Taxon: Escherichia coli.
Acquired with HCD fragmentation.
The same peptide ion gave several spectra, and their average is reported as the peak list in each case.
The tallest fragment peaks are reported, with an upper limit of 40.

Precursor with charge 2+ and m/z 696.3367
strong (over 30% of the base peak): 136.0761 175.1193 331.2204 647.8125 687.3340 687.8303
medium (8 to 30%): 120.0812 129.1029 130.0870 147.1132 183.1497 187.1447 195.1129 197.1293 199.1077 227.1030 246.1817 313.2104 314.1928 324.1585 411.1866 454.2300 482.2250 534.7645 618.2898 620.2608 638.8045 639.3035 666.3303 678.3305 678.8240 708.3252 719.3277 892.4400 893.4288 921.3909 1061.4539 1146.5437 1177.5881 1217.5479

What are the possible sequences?
PPESAPEHTDRR
P(correct): 0.99

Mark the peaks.
175.1193 → y1
195.1129 → b2
199.1077 → internal PE-CO
227.1030 → internal PE
313.2104 → y2-H2O
314.1928 → y2-NH3
324.1585 → b3
331.2204 → y2
411.1866 → b4
454.2300 → a5
482.2250 → b5
534.7645 → y9 2+
638.8045 → y11-H2O 2+
639.3035 → y11-NH3 2+
647.8125 → y11 2+
687.3340 → precursor-H2O 2+
687.8303 → precursor-NH3 2+
708.3252 → b7
892.4400 → y7-H2O
893.4288 → y7-NH3
1061.4539 → b10
1217.5479 → b11

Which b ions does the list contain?
b2, b3, b4, b5, b7, b10 and b11.

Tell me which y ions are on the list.
y1, y2, y9 and y11.

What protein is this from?
Uncharacterized protein YdiY (ydiY, P76206), residues 232 to 243.

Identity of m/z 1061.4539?
That's b10 at m/z 1061.4539, in other words the first 10 residues (PPESAPEHTD), charge 1+.